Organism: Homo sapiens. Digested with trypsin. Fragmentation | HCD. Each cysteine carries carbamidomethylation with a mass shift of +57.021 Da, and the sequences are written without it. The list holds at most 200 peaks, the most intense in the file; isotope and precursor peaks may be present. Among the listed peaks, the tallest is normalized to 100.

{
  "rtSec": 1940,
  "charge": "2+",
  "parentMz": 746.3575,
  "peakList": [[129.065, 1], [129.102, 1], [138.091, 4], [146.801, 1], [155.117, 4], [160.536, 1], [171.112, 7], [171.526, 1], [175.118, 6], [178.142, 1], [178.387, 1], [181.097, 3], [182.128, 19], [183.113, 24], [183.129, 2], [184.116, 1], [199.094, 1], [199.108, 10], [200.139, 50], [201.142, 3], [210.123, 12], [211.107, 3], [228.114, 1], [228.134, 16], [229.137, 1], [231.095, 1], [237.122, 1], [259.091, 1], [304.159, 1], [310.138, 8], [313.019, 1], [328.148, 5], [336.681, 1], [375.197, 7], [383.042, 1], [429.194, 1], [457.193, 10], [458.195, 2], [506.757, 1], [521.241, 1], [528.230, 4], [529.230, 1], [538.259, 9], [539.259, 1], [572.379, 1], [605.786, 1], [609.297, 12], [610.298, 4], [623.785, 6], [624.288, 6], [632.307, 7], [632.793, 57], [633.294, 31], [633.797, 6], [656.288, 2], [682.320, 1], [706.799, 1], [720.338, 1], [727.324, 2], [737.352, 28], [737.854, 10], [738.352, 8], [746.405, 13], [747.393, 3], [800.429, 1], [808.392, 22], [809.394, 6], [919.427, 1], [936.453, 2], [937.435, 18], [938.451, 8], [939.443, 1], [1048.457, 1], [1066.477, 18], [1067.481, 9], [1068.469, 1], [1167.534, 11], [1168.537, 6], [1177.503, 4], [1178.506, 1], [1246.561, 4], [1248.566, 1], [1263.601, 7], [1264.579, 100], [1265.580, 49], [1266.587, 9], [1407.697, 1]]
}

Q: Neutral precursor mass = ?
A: 1490.700 Da, found by subtracting 1.00728 from the m/z and multiplying the difference by 2.

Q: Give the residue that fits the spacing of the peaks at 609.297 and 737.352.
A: Gap of 128.055 observed, consistent with residue mass 128.059 for glutamine (Q).

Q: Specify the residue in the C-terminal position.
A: Arginine [R].

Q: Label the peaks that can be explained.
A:
- y1 +R, 175.12
- y2 +E, 304.16
- y3 +A, 375.20
- y4 +Y, 538.26
- y5 +A, 609.30
- y6 +Q, 737.35
- y7 +A, 808.39
- y8 +Q(deam), 937.44
- y9 +E, 1066.48
- y10 +T, 1167.53
- y11 +P, 1264.58
- y11^2+, 632.79
- y12^2+ +V, 682.32
- b2 +QV, 228.13
- y4-17, 521.24
- y6-17, 720.34
- y8-18, 919.43
- y9-18, 1048.46
- y11-18, 1246.56
- y11-18^2+, 623.79
- b2-18, 210.12
- b2-17, 211.11
- a2, 200.14
- internal-PT-28, 171.11
- internal-PT-18, 181.10
- internal-PT, 199.11
- internal-TE, 231.10
- internal-EQ(deam), 259.09
- internal-PTE-18, 310.14
- internal-PTE, 328.15
- internal-PTEQ(deam), 457.19
- internal-PTEQ(deam)A, 528.23
- internal-PTEQ(deam)AQ, 656.29
- a2 isotope, 201.14
- b2 isotope, 229.14
- internal-PTEQ(deam) isotope, 458.20
- internal-PTEQ(deam)A isotope, 529.23
- y4 isotope, 539.26
- y5 isotope, 610.30
- y11-18^2+ isotope, 624.29
- y11^2+ isotope, 633.29
- y11^2+ 2nd isotope, 633.80
- y6 isotope, 738.35
- y7 isotope, 809.39
- y9 isotope, 1067.48
- y10 isotope, 1168.54
- y11 isotope, 1265.58
- y11 2nd isotope, 1266.59

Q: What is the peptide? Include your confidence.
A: QVPTEQ(deam)AQAYAER
Confidence: near certain, 99%
Other candidates: none found

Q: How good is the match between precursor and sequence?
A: Expected m/z 746.3573; deviation +0.2 ppm.

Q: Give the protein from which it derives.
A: Ras-related protein Rab-40B (RAB40B, Q12829), residues 135 to 147.

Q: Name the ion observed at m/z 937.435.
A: At m/z 937.435: y8, corresponding to the last 8 residues (QAQAYAER), charge 1+.

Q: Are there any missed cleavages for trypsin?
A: The peptide contains none.